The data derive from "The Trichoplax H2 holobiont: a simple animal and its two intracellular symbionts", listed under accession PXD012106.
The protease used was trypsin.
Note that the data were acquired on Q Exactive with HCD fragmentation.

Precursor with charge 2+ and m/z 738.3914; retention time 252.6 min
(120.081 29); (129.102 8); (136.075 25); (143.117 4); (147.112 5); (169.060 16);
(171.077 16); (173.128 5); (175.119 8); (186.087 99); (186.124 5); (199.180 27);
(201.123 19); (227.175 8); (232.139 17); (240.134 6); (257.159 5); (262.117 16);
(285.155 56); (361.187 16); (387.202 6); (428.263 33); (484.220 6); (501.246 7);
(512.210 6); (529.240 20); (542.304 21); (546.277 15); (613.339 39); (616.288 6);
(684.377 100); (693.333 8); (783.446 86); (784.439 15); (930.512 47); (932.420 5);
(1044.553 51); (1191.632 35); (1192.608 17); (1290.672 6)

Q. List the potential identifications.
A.
1. ANVFNFVAANPVGR (very strong)

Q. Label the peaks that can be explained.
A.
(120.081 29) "imm F"; (129.102 8) "?"; (136.075 25) "?"; (143.117 4) "?"; (147.112 5) "?"; (169.060 16) "b2-17";
(171.077 16) "?"; (173.128 5) "?"; (175.119 8) "y1"; (186.087 99) "b2"; (186.124 5) "?"; (199.180 27) "?";
(201.123 19) "?"; (227.175 8) "?"; (232.139 17) "y2"; (240.134 6) "?"; (257.159 5) "a3"; (262.117 16) "internal FN";
(285.155 56) "b3"; (361.187 16) "internal NVF"; (387.202 6) "?"; (428.263 33) "y4"; (484.220 6) "?"; (501.246 7) "?";
(512.210 6) "?"; (529.240 20) "b5-17"; (542.304 21) "y5"; (546.277 15) "?"; (613.339 39) "y6"; (616.288 6) "?";
(684.377 100) "y7"; (693.333 8) "b6"; (783.446 86) "y8"; (784.439 15) "?"; (930.512 47) "y9"; (932.420 5) "?";
(1044.553 51) "y10"; (1191.632 35) "y11"; (1192.608 17) "?"; (1290.672 6) "?"

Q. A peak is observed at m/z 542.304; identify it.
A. At m/z 542.304: y5, corresponding to the last 5 residues (NPVGR), charge 1+.

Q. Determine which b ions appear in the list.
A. b2, b3 and b6.

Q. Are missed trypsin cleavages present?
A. The peptide contains none.